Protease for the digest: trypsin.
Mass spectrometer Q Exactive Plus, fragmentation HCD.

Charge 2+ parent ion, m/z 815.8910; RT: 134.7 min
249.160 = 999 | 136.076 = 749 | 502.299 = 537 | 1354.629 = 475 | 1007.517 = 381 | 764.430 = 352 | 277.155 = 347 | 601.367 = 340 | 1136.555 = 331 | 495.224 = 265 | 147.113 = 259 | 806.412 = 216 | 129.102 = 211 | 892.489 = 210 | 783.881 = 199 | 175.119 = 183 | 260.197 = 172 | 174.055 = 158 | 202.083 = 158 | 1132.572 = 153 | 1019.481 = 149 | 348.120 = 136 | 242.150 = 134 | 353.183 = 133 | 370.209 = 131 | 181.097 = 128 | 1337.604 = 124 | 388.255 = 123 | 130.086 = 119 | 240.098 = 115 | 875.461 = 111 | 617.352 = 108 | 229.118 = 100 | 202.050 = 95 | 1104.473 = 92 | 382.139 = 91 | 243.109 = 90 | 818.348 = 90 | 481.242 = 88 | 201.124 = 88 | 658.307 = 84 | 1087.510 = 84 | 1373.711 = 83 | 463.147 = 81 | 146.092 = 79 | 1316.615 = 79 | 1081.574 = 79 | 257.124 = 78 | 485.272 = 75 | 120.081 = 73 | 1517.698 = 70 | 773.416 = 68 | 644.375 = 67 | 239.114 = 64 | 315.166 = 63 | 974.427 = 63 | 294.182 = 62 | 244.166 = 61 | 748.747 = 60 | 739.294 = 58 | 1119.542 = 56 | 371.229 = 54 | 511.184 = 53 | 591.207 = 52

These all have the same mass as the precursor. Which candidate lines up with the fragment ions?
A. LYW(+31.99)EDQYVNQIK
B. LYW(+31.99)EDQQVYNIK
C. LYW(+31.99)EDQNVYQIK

A, peptide LYW(+31.99)EDQYVNQIK.

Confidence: 0.90
Peak annotations: 147.113: y1, 260.197: y2, 388.255: y3, 502.299: y4, 601.367: y5, 764.430: y6, 892.489: y7, 1007.517: y8, 1136.555: y9, 1354.629: y10, 1517.698: y11, 277.155: b2, 495.224: b3, 739.294: b5, 129.102: y1-H2O, 130.086: y1-NH3, 371.229: y3-NH3, 485.272: y4-NH3, 875.461: y7-NH3, 1119.542: y9-NH3, 1337.604: y10-NH3, 249.160: a2, 242.150: int. QI, 243.109: int. NQ, 348.120: int. W(+31.99)E, 382.139: int. YW(+31.99), 463.147: int. W(+31.99)ED, 511.184: int. YW(+31.99)E, 591.207: int. W(+31.99)EDQ, 136.076: imm Y